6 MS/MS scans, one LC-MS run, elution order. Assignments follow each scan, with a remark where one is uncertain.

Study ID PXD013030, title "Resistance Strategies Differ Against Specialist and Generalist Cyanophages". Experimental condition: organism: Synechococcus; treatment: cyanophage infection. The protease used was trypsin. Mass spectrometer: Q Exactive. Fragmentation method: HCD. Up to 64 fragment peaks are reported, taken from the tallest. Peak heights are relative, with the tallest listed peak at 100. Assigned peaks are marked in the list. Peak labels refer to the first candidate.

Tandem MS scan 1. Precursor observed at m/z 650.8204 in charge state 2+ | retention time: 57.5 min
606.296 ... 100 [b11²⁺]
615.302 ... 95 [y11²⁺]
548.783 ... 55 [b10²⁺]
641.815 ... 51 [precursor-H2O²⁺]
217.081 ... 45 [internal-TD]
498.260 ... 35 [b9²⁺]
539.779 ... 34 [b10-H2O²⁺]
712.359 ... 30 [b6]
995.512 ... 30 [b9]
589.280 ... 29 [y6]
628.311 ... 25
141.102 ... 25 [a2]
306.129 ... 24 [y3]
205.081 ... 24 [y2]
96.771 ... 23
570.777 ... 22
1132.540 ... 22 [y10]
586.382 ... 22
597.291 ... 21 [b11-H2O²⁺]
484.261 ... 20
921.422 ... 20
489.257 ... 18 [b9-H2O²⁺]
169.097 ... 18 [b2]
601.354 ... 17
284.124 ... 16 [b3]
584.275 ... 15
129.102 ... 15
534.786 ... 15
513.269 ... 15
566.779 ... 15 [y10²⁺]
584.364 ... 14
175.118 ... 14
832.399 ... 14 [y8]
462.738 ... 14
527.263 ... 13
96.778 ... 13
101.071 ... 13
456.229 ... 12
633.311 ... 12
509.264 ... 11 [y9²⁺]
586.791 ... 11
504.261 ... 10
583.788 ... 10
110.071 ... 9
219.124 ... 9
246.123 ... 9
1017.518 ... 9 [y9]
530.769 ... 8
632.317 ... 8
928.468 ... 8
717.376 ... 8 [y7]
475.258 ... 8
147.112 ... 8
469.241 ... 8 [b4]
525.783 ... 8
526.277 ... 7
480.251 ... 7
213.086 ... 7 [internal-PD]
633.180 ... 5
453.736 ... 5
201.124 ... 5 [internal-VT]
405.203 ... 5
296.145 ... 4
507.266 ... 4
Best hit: APDK(cam)DKPSVTDA
Estimated confidence: moderate, 75%

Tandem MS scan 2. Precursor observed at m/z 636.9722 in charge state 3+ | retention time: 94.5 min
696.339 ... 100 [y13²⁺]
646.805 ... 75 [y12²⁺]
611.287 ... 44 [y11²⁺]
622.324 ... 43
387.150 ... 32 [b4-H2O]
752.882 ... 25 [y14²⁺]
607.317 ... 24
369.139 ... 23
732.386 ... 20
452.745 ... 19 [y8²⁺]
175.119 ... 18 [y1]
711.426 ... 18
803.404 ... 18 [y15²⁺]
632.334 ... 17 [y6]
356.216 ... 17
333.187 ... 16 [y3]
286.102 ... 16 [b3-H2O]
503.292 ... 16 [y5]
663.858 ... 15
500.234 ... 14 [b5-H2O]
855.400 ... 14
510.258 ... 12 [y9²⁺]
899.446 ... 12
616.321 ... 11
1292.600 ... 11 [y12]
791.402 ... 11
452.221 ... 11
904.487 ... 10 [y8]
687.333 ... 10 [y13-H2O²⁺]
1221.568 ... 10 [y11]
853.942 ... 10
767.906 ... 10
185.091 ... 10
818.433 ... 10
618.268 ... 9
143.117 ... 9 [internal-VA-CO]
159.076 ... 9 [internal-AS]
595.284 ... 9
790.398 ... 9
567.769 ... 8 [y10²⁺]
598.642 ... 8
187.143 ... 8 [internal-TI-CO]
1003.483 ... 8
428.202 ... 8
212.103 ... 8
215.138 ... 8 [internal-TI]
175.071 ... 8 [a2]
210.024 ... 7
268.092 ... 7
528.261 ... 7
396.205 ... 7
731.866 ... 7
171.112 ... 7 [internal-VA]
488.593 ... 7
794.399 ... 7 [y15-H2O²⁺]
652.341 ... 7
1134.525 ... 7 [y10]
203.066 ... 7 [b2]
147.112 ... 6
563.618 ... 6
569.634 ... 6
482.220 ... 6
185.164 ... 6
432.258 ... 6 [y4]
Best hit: DSTTIVASDDSK(cam)EAVSAR
Estimated confidence: moderate, 75%

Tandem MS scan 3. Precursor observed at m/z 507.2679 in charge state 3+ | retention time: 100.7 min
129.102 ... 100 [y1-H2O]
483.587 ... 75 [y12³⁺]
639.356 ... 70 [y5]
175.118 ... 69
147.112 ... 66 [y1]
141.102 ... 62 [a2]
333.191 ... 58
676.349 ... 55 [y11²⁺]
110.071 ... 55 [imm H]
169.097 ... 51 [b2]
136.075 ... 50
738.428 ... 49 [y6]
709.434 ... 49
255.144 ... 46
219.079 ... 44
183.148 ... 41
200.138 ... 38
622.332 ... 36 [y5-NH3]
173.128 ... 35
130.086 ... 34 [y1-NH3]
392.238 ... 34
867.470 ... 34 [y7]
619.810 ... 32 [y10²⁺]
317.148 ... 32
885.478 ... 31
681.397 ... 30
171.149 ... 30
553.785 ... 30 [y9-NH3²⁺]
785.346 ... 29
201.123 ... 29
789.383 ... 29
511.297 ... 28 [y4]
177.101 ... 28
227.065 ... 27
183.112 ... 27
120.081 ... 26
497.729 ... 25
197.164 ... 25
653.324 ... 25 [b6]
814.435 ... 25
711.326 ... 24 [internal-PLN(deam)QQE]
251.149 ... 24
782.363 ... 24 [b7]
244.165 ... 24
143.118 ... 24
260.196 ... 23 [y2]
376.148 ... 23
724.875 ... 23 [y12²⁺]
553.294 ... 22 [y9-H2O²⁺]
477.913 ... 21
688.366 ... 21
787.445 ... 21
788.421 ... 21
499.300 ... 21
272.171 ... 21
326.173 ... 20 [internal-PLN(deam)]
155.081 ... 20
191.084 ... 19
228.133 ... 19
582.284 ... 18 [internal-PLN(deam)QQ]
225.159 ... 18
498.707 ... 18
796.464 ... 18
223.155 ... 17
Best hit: APLN(deam)QQEVQNHIK
Estimated confidence: moderate, 70%
Could also be: APLNQ(deam)QEVQNHIK, very weak, 15%; APLNQQ(deam)EVQNHIK, very weak, 15%

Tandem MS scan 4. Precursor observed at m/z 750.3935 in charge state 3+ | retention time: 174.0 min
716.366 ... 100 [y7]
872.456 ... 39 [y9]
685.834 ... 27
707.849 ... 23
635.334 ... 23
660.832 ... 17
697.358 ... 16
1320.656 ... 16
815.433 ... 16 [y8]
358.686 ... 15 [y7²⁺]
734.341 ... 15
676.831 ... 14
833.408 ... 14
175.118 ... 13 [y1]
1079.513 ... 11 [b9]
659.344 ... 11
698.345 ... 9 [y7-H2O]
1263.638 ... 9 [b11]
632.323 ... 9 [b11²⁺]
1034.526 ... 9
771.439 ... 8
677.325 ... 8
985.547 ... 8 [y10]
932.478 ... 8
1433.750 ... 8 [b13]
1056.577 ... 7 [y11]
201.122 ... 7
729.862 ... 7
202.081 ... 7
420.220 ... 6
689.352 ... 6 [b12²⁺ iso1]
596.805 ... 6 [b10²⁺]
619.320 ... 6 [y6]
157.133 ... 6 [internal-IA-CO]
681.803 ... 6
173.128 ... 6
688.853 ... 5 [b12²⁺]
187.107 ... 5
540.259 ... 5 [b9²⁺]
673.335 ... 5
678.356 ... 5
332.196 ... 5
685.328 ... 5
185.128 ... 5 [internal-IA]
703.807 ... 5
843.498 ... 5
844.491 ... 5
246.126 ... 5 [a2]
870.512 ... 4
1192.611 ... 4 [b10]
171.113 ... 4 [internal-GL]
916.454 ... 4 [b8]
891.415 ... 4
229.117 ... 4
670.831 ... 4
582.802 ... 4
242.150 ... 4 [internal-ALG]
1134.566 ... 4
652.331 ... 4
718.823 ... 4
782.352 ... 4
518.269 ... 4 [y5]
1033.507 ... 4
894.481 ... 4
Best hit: C(cam)LNGLKETYIALGVPTQSAGR at M+1
Estimated confidence: very strong, 99%

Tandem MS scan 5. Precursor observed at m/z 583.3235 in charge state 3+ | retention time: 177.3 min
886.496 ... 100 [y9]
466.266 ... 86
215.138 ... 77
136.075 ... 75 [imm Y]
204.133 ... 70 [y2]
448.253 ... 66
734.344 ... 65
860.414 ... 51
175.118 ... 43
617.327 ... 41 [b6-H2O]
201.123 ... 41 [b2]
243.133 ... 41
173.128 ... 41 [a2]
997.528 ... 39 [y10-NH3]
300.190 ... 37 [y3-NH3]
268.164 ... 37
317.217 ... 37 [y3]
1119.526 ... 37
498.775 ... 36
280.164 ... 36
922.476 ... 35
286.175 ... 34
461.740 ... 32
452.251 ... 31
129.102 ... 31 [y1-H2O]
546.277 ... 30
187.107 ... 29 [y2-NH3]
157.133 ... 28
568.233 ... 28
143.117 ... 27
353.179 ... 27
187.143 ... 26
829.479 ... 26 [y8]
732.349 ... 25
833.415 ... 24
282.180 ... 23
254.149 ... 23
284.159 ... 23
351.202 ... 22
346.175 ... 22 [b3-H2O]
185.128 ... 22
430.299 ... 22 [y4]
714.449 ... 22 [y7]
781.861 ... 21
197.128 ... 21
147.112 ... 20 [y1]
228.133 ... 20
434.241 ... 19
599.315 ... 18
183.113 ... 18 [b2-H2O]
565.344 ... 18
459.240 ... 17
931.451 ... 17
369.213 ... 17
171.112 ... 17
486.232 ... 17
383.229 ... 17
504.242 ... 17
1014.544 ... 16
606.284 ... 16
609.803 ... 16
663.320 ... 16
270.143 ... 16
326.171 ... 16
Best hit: LSYVATVQGN(deam)GNLLIGK
Estimated confidence: very strong, 98%

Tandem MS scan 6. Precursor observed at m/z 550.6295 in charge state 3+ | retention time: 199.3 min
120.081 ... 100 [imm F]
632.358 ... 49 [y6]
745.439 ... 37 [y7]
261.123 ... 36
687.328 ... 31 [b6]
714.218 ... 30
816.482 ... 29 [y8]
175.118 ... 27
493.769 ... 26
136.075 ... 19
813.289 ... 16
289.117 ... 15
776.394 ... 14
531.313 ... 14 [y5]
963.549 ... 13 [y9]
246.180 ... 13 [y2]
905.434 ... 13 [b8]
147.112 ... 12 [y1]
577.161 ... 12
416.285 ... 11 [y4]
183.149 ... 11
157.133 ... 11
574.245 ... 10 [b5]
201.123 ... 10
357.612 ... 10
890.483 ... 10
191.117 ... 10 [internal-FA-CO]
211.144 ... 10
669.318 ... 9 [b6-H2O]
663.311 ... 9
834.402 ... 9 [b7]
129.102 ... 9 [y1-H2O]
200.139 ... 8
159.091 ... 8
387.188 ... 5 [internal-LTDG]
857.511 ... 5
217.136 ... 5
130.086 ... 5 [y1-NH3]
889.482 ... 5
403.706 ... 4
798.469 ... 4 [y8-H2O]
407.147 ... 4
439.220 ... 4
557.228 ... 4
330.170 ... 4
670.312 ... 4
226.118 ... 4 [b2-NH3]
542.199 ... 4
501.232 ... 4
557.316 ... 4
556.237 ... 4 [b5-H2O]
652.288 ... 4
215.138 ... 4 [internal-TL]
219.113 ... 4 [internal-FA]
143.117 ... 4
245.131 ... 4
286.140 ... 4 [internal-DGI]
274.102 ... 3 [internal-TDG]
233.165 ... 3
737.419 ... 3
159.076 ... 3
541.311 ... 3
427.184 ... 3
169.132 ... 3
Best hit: GK(cam)DDTLFALTDGIVK
Estimated confidence: weak, 40%
Could also be: (cam)-GKDDTLFALTDGIVK, very weak, 25%